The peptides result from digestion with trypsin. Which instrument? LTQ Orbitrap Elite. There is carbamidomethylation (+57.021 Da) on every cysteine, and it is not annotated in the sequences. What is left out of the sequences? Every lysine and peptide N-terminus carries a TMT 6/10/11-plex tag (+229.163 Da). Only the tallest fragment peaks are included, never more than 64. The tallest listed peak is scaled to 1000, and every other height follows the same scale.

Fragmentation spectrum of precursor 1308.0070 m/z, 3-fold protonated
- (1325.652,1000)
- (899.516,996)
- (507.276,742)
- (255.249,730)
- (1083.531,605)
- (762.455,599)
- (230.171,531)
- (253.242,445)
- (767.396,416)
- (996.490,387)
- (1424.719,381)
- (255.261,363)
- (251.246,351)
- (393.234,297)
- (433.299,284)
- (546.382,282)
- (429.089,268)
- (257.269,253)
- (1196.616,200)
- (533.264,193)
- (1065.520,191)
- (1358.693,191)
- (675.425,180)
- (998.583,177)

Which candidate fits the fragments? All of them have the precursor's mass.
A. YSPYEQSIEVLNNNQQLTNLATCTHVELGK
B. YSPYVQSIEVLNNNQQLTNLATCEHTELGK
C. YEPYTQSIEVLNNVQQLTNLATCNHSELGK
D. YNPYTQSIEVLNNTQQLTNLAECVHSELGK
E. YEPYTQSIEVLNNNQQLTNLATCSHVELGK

D
Matched ions (b and y): 4 for A, 4 for B, 7 for C, 15 for D and 5 for E.

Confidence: 0.99
Explained peaks: 433.299 = y2 | 546.382 = y3 | 675.425 = y4 | 762.455 = y5 | 899.516 = y6 | 998.583 = y7 | 1358.693 = y10 | 393.234 = b1 | 507.276 = b2 | 767.396 = b4 | 996.490 = b6 | 1083.531 = b7 | 1196.616 = b8 | 1325.652 = b9 | 1424.719 = b10 | 1065.520 = b7-H2O | 230.171 = tag ion